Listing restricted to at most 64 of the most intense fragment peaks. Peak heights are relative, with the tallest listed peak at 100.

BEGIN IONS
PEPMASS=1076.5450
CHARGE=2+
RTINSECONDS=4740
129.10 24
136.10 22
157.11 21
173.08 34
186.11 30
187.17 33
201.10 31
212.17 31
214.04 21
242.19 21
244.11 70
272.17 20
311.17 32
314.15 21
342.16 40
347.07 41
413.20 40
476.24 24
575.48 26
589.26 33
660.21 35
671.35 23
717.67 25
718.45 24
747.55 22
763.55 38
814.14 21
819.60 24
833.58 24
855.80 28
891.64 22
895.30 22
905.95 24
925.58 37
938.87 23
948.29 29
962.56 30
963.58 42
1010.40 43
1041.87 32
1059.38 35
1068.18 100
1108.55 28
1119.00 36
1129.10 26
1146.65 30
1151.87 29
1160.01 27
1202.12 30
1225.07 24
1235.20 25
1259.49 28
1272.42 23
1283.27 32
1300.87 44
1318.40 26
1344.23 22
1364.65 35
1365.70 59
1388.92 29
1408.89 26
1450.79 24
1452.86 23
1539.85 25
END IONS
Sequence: NVQALTHNQVVDMLIECPK
Assignment confidence: 99%
Mods: none | Chemical formula: C92H154N26O29S2 | Precursor mass error: -2.9 ppm | Intensity explained: 27% | Bond coverage: 13 of 18 | Protein: Membrane-associated guanylate kinase, WW and PDZ domain-containing protein 1 (Magi1, Q6RHR9) | Position in protein: 685-703 | Protein's organism: Mus musculus | Residues the ladder does not order: N1-V2, H7-Q9, P18-K19
Fragment annotation: {"y1-H2O+": 129.10, "a2+": 186.11, "b2+": 214.04, "y2+": 244.11, "a3+": 314.15, "b3+": 342.16, "y3+": 347.07, "b4+": 413.20, "y4+": 476.24, "y5+": 589.26, "y13++": 763.55, "y14++": 814.14, "y7+": 833.58, "y16++": 905.95, "y8+": 948.29, "y10+": 1146.65, "b13+": 1450.79}

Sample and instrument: Material from Mus musculus was analysed. Sample details: strain: Swiss; material: brain synaptic membrane fraction; time: postnatal day 15. Cleaved with trypsin. The fragmentation method was HCD, and the measurements were made on Orbitrap Fusion. Fragment masses are of low resolution, good to about 0.5 m/z.